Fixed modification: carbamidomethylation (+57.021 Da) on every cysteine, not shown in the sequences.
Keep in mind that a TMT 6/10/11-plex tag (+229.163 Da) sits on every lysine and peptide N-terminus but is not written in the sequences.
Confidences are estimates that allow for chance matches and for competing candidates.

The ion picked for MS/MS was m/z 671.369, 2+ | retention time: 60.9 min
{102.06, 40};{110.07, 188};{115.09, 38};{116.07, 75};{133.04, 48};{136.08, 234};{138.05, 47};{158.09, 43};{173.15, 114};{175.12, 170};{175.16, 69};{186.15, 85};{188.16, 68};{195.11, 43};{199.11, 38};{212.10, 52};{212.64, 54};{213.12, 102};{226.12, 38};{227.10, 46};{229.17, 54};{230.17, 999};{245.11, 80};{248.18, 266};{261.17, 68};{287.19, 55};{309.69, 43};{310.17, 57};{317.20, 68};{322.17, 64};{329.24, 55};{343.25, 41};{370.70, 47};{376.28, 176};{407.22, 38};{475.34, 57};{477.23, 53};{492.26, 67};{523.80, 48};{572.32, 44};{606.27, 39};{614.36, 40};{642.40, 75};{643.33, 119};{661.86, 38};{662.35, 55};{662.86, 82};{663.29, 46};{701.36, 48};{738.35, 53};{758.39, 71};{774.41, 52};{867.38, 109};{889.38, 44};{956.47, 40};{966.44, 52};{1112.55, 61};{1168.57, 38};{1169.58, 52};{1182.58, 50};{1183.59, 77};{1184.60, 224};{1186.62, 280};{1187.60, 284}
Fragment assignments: 376.28 is y1 +K, 475.34 is y2 +V, 317.20 is b1 +S, 477.23 is b2 +C, 738.35 is b4 +FN, 867.38 is b5 +E, 966.44 is b6 +V, 662.35 is precursor-H2O 2+, 662.86 is precursor-NH3 2+, 102.06 is E immonium, 133.04 is C(cam) immonium, 230.17 is tag ion
Putative IDs:
* SCFNEVK	70%
Observed mass: 1340.723 Da

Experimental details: Derived from Equus caballus. Sample details: material: saliva; mixed conditions: acute abdominal disease and healthy horses with pooled internal standard. Cleavage enzyme: trypsin. What were the spectra measured on? Q Exactive Plus.